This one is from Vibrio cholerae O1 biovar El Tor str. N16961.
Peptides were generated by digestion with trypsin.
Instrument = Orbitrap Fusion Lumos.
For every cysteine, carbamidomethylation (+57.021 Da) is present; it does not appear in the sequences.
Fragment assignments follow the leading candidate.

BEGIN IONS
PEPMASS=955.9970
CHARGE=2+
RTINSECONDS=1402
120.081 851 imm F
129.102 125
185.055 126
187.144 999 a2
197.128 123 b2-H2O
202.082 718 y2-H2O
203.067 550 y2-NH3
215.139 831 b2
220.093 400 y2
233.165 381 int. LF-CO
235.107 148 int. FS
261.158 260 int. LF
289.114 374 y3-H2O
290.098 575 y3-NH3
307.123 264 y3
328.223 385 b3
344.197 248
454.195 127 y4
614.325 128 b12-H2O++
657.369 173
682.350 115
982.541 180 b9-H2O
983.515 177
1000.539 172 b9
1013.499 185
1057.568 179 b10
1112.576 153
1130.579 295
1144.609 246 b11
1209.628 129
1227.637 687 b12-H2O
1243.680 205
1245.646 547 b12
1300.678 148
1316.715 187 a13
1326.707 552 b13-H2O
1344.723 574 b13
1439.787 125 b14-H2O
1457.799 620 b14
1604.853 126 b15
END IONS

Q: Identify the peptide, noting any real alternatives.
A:
1) TILFTSLSHGSTVLFSNS [0.99]